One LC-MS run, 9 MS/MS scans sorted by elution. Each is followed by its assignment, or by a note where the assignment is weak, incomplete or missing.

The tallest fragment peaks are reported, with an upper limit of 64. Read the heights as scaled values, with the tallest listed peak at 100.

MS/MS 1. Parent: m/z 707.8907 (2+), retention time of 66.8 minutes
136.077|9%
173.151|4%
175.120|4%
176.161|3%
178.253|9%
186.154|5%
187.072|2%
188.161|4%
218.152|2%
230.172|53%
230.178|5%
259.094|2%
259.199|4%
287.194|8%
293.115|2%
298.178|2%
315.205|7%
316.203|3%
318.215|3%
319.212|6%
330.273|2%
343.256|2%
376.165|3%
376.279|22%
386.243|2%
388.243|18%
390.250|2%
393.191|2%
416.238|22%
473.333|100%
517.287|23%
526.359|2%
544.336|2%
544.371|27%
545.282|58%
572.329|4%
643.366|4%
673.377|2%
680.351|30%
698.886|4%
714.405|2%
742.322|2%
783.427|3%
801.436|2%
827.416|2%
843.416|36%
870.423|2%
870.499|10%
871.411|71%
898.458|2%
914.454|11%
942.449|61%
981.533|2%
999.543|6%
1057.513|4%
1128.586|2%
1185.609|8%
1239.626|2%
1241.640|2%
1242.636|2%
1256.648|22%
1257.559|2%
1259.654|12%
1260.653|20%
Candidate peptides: {"[+229.1629]-GEEYYAPK[+229.1629]": 0.99}
Labelled peaks: y1 (376.279); y2 (473.333); y3 (544.371); y5 (870.499); y6 (999.543); y7 (1128.586); b1 (287.194); b2 (416.238); b3 (545.282); b5 (871.411); b6 (942.449); y3-H2O (526.359); y6-H2O (981.533); a1 (259.199); a2 (388.243); a3 (517.287); a5 (843.416); a6 (914.454); p-H2O++ (698.886); int. EE (259.094); int. EY (293.115); Imm-Y (136.077); tag ion (230.172)

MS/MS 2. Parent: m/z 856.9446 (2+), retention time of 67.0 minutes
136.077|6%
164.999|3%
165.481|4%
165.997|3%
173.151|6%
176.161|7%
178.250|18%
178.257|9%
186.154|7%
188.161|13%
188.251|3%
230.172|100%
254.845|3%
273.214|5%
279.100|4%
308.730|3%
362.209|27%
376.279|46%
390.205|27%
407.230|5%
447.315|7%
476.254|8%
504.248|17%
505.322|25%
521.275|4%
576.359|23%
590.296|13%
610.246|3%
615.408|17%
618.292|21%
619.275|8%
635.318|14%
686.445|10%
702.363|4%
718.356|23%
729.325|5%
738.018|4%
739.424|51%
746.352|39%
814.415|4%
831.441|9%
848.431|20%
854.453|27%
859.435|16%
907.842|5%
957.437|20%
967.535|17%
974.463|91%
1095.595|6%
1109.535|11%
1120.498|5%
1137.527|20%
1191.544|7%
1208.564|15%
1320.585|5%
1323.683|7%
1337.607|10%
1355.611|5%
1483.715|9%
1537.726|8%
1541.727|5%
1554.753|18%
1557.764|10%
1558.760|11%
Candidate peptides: {"[+229.1629]-C[+57.0215]NNQLDYAEK[+229.1629]": 0.99}
Labelled peaks: y1 (376.279); y2 (505.322); y3 (576.359); y4 (739.424); y5 (854.453); y6 (967.535); y7 (1095.595); y9 (1323.683); b1 (390.205); b2 (504.248); b3 (618.292); b4 (746.352); b5 (859.435); b6 (974.463); b7 (1137.527); b8 (1208.564); b9 (1337.607); b4-NH3 (729.325); b6-NH3 (957.437); b7-NH3 (1120.498); b8-NH3 (1191.544); b9-NH3 (1320.585); a1 (362.209); a2 (476.254); a3 (590.296); a4 (718.356); a5 (831.441); a7 (1109.535); p-NH3++ (848.431); int. DY (279.100); Imm-Y (136.077); tag ion (230.172)

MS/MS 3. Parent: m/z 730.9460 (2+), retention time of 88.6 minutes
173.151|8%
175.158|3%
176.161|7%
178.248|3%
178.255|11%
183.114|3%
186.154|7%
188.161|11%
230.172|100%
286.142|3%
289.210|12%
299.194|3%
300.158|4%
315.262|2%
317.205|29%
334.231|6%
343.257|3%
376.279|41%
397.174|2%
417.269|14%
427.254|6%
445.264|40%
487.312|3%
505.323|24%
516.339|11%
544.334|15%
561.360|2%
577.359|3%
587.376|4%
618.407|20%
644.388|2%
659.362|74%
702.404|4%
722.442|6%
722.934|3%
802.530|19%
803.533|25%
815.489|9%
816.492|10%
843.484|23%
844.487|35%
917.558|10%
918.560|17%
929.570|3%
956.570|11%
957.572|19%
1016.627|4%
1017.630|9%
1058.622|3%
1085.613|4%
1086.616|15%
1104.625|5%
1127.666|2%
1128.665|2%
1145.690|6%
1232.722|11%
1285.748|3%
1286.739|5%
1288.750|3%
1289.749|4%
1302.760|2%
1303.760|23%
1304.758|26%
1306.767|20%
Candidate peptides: {"[+229.1629]-SQVDALLEK[+229.1629]": 0.99}
Labelled peaks: y1 (376.279); y2 (505.323); y3 (618.407); y5 (802.530); y6 (917.558); y7 (1016.627); b1 (317.205); b2 (445.264); b3 (544.334); b4 (659.362); b6 (843.484); b7 (956.570); b8 (1085.613); y2-H2O (487.312); y8-NH3 (1127.666); b2-H2O (427.254); a1 (289.210); a2 (417.269); a3 (516.339); a6 (815.489); int. VDA (286.142); int. DAL (300.158); tag ion (230.172); y8-NH3 13C (1128.665)

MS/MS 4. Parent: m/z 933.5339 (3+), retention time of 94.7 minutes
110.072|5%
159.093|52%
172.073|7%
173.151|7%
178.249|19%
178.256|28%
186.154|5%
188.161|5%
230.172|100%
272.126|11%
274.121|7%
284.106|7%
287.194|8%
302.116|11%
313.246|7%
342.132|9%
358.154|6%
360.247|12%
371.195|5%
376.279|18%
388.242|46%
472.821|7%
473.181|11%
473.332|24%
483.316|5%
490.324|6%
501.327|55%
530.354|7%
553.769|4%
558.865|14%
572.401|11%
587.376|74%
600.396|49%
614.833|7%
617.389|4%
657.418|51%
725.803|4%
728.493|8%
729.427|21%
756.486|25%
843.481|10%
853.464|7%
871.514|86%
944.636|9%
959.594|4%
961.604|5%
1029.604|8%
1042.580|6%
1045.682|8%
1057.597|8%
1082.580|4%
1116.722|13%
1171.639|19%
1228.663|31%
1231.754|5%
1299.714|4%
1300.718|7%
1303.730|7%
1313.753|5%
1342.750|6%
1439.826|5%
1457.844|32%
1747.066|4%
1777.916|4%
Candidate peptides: unassigned

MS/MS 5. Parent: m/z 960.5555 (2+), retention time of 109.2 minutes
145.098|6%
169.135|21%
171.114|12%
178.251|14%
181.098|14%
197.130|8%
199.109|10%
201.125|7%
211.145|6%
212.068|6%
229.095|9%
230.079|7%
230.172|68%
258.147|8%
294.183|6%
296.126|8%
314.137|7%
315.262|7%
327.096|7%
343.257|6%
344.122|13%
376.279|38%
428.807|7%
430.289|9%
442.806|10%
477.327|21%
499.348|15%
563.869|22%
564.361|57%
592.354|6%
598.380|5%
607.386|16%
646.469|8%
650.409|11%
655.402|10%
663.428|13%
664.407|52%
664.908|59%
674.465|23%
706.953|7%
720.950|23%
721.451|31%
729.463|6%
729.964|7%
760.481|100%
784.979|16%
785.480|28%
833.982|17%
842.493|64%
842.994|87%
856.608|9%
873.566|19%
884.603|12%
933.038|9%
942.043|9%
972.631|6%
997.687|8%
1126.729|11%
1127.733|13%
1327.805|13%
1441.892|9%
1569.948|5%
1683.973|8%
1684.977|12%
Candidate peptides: {"[+229.1629]-ISWAEANTLLTDK[+229.1629]": 0.50}
Labelled peaks: y1 (376.279); y3 (592.354); b1 (343.257); b2 (430.289); a1 (315.262); tag ion (230.172)

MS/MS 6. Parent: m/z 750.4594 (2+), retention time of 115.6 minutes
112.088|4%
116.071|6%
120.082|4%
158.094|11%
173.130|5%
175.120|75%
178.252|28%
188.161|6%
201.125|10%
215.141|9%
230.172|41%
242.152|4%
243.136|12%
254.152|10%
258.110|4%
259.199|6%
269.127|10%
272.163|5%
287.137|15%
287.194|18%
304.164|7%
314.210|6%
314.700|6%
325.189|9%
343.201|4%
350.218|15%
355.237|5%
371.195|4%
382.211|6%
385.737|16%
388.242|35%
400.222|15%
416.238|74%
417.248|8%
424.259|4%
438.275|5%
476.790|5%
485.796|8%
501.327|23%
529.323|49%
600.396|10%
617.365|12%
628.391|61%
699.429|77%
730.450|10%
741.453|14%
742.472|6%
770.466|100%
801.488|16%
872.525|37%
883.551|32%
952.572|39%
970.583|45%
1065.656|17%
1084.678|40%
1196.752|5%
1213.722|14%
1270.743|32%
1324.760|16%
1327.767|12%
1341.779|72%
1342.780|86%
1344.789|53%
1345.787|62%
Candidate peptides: {"[+229.1629]-GEIVAAISILER": 0.99}
Labelled peaks: y1 (175.120); y2 (304.164); y3 (417.248); y5 (617.365); y6 (730.450); y7 (801.488); y8 (872.525); y10 (1084.678); y11 (1213.722); b1 (287.194); b2 (416.238); b3 (529.323); b4 (628.391); b5 (699.429); b6 (770.466); b7 (883.551); b8 (970.583); b10 (1196.752); y1-NH3 (158.094); y2-NH3 (287.137); y3-NH3 (400.222); b8-H2O (952.572); b9-H2O (1065.656); a1 (259.199); a2 (388.242); a3 (501.327); a4 (600.396); a6 (742.472); p-H2O++ (741.453); int. IS-CO (173.130); int. IS (201.125); int. EI-CO (215.141); int. VAA (242.152); int. EI (243.136); int. AIS-H2O (254.152); int. AIS (272.163); int. ISI (314.210); int. AAIS (343.201); int. IVAA (355.237); Imm-R-NH3 (112.088); tag ion (230.172)

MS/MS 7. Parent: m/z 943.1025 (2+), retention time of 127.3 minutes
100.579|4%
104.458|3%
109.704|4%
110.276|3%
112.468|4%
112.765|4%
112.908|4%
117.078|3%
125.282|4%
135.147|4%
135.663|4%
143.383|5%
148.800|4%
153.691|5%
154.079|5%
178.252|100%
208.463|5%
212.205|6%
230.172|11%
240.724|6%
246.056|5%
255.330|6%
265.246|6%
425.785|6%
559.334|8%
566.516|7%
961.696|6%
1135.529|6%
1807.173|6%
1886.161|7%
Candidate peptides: no peptide assigned

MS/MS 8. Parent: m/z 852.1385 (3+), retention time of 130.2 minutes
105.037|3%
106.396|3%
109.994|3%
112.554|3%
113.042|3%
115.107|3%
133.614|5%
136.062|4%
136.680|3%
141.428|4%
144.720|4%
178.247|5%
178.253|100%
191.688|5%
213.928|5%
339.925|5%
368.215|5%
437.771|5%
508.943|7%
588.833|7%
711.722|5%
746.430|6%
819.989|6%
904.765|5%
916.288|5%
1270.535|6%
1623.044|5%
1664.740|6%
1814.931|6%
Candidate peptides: not identified

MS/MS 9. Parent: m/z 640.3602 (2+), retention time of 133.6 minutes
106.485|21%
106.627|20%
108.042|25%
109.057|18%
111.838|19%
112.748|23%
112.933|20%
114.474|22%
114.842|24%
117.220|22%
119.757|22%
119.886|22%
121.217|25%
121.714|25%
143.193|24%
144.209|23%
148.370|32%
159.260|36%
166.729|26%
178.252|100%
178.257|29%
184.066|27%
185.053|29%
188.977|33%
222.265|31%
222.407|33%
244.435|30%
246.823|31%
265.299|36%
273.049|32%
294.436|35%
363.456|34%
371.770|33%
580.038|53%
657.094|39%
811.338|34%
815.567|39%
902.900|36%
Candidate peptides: unknown

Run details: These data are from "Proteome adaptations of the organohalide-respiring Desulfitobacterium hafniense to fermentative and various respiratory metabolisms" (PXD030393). Source species: Desulfitobacterium hafniense DCB-2. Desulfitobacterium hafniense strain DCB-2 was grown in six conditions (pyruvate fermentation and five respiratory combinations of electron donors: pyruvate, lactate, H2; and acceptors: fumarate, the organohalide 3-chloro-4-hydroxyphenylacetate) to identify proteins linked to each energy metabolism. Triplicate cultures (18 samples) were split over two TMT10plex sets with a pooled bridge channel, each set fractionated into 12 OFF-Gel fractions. Sample conditions: strain: DCB-2; material: cells; extract: OFF-Gel peptide fraction; fraction: 02. Digested with trypsin. Acquired on Orbitrap Fusion Lumos with HCD.